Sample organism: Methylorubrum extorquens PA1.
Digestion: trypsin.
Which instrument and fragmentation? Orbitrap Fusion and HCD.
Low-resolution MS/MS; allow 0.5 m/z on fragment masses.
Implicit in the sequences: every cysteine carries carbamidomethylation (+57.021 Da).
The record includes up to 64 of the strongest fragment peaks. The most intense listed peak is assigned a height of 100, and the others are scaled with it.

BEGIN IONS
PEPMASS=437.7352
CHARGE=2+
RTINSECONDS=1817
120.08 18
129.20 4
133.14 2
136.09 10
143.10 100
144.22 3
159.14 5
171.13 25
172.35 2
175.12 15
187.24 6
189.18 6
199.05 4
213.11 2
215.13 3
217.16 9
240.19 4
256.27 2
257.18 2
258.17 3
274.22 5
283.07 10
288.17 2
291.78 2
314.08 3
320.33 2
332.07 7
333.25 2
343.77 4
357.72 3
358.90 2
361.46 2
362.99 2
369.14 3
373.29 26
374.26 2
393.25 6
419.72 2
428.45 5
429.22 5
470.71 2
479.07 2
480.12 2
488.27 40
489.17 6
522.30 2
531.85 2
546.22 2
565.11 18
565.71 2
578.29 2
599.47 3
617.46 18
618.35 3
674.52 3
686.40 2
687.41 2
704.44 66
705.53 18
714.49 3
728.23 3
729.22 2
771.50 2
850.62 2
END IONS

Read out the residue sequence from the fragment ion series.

Neutral precursor mass: 873.456 Da, from m/z 437.7352 at charge 2+.

y fragments, read from the C-terminus, starting with one water and one proton (19.018):
y1 175.12: +156.10 = R
y2 274.22: +99.10 = V
y3 373.29: +99.07 = V
y4 488.27: +114.98 = D
y5 617.46: +129.19 = E
y6 704.44: +86.98 = S
Beyond the last y ion, up to the whole peptide (MH+): 170.02 = perhaps A + V, or G + L/I (order unknown)

Take a proton (1.007) as the start and read the b series from the N-terminus:
b2 171.13: +170.12 = perhaps A + V, or G + L/I (order unknown)
b3 258.17: +87.04 = S

Together the steps give [170.12 Da]SEDVVR, with each open stretch written as its mass.

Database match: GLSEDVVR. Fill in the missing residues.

170.12 = GL (calculated 170.106)
Whole peptide: calculated 873.456 Da, measured 873.456.

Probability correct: 0.99
Peaks accounted for:
175.12 → y1
274.22 → y2
373.29 → y3
488.27 → y4
617.46 → y5
704.44 → y6
171.13 → b2
258.17 → b3
257.18 → y2-17
686.40 → y6-18
240.19 → b3-18
369.14 → b4-18
143.10 → a2
374.26 → y3+i
489.17 → y4+i
618.35 → y5+i
705.53 → y6+i